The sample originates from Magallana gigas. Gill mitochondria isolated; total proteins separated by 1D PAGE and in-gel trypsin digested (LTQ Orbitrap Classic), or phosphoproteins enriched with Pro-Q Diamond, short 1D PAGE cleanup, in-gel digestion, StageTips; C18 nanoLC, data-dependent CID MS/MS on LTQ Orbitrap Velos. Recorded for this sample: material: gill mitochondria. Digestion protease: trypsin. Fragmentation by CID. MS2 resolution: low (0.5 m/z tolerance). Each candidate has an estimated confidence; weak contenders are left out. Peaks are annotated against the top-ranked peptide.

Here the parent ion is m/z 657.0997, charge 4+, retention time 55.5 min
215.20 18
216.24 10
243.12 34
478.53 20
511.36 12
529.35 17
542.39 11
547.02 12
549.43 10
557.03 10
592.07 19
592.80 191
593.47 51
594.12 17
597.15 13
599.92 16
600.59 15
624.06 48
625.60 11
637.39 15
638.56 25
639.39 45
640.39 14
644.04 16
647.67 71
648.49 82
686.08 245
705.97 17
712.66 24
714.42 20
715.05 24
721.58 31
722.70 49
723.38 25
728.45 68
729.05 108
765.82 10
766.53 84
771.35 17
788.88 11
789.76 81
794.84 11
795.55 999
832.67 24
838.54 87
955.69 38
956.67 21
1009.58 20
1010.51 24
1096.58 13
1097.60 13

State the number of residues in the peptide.
A total of 23 residues.

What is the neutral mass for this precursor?
2624.370 Da = 4 × (m/z − 1.00728).

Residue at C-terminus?
R = arginine.

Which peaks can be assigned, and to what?
243.12 is b2, 592.80 is y10^2+, 686.08 is y18^3+, 714.42 is y12^2+, 721.58 is b13^2+, 728.45 is y19^3+, 766.53 is y20^3+, 795.55 is y21^3+, 838.54 is y22^3+, 955.69 is y8, 956.67 is y8 isotope

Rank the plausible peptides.
LESLQGEAEKLQDTKPEEAQIIR - 99%